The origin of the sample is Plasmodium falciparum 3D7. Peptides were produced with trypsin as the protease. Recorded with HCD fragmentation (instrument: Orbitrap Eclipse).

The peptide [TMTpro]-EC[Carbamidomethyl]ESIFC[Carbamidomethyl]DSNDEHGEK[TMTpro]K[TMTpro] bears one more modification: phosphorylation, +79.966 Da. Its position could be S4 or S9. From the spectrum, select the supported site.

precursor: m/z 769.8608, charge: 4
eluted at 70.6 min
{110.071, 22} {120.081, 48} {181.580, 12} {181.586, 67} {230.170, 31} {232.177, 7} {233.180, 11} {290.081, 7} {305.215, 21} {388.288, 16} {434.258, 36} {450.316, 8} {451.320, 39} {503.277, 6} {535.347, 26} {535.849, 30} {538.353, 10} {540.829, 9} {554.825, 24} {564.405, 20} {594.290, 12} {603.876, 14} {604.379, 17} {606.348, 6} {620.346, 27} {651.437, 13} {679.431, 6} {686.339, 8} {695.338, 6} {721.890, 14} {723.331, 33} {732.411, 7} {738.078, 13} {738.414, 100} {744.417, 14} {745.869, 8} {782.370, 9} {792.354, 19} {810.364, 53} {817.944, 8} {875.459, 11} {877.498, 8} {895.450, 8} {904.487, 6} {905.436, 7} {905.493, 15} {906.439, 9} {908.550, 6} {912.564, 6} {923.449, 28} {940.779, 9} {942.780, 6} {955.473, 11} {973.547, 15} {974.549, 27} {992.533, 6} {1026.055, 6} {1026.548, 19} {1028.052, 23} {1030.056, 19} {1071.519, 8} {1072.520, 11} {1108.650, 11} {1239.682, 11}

Fits S9, not S4: b4+ at 810.364 and b5+ at 923.449. The peptide is [TMTpro]-EC[Carbamidomethyl]ESIFC[Carbamidomethyl]DS[Phospho]NDEHGEK[TMTpro]K[TMTpro], with the modification on S9.

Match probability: 0.99
Fragment ions:
* 451.32 = y1+
* 535.35 = y4++
* 603.88 = y5++
* 434.26 = b1+
* 594.29 = b2+
* 723.33 = b3+
* 810.36 = b4+
* 923.45 = b5+
* 792.35 = b4-H2O+
* 905.44 = b5-H2O+
* 695.34 = a3+
* 782.37 = a4+
* 895.45 = a5+
* 110.07 = imm. H
* 120.08 = imm. F
* 305.22 = tag ion
* 535.85 = y4++ 13C
* 604.38 = y5++ 13C